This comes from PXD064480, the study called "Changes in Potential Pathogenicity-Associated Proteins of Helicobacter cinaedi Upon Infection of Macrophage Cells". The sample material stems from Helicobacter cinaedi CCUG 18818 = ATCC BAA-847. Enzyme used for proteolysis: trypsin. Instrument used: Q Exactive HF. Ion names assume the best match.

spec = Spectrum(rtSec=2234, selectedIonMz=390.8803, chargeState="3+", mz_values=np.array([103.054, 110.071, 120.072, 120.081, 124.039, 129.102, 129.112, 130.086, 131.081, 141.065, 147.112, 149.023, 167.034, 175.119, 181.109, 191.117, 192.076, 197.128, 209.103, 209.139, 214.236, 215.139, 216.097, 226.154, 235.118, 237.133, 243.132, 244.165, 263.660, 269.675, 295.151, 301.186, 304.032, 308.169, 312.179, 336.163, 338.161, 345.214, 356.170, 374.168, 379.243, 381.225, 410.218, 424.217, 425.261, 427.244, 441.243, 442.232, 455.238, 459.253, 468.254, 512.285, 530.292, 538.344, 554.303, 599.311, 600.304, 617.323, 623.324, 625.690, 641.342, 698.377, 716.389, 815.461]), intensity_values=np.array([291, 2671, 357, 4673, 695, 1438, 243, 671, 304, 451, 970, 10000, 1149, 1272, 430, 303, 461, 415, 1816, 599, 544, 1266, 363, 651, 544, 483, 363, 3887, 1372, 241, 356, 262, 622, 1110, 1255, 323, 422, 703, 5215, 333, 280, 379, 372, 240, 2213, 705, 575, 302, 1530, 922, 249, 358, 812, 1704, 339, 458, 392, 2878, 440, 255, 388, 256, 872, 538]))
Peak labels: 110.071 immonium H, 120.081 immonium F, 129.102 y1-H2O, 130.086 y1-NH3, 147.112 y1, 181.109 int AH-CO, 191.117 a2, 209.103 int AH, 209.139 int HV-CO, 216.097 int NT, 226.154 y2-H2O, 237.133 int HV, 244.165 y2, 308.169 int AHV, 338.161 b3-H2O, 345.214 y3, 356.170 b3, 374.168 int SANT, 427.244 a4, 441.243 y4-H2O, 442.232 y4-NH3, 455.238 b4, 459.253 y4, 468.254 y9-NH3(2+), 512.285 y10(2+), 530.292 y5, 554.303 b5, 599.311 y6-H2O, 617.323 y6, 623.324 b6-H2O, 641.342 b6, 698.377 y7-H2O, 716.389 y7, 815.461 y8
Shortlist:
  FAHVVSANTPK (confidence 99%)
Calculated monoisotopic mass: 1169.6193 Da | Precursor mass error: -0.2 ppm | Intensity explained: 57% | Bond coverage: 9 of 10 | Precursor neutral mass: 1169.619 Da